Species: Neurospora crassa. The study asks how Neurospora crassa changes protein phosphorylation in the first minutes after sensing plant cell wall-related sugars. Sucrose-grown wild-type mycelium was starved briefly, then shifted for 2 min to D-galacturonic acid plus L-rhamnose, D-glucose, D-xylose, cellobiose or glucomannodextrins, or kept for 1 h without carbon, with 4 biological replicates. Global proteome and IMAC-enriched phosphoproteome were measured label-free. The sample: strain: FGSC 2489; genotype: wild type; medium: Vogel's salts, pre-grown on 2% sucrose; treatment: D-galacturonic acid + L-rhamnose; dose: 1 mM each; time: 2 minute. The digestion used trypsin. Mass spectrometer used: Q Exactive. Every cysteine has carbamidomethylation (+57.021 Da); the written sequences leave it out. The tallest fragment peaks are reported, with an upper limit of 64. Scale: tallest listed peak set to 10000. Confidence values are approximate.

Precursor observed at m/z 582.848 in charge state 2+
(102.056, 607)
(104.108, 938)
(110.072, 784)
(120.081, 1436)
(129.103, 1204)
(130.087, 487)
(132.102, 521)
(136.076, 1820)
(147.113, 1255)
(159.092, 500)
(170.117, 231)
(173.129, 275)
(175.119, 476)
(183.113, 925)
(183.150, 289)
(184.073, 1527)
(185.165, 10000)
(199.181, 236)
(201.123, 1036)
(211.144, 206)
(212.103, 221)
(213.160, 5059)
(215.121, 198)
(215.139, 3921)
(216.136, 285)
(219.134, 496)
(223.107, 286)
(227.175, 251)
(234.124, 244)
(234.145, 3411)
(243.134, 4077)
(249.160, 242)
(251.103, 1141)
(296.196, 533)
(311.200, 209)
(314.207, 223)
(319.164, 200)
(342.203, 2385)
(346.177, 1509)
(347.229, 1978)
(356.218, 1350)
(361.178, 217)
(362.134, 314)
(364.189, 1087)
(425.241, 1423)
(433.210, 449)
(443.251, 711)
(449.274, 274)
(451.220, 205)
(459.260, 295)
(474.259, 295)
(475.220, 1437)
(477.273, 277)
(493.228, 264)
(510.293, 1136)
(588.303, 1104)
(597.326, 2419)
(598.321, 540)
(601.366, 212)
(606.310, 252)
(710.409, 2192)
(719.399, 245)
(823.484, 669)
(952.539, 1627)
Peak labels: nothing assigned
Possible identities: no reliable match
Measured neutral mass: 1163.681 Da